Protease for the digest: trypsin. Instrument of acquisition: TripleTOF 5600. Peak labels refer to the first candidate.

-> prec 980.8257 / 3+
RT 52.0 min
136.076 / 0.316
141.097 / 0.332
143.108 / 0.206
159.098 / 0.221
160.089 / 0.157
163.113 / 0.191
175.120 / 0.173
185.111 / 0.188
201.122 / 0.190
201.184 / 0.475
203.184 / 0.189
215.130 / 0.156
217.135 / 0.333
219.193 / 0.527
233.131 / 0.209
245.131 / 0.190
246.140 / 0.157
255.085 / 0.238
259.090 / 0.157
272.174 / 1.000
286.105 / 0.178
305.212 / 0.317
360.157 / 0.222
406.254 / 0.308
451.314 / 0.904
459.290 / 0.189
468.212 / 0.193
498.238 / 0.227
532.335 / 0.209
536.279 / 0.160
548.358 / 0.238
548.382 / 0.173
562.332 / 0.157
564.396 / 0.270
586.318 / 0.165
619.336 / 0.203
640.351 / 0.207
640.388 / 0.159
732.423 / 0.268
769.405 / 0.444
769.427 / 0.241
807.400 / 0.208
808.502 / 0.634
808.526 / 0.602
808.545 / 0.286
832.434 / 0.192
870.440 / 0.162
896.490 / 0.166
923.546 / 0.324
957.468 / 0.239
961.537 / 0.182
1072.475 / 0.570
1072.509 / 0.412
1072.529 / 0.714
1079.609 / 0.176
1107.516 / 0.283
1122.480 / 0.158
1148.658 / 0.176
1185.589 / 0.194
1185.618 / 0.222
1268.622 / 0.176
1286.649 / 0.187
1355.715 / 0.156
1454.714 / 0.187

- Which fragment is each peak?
  imm Y 136.076, intact tag 305.212, int. DPF 360.157, b1 406.254, y1 451.314, b2-H2O 459.290, y2 564.396, b3 640.351, b4 769.405, y4 808.526, b5 870.440, y5 923.546, b6 957.468, b7 1072.509, y7-NH3 1148.658, b8 1185.589, b9-H2O 1268.622, b9 1286.649, b11-H2O 1454.714

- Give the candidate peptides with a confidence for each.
  (itraq8)-TAYETSDITSVMDGELDPFIK(itraq8) [near certain, 99%]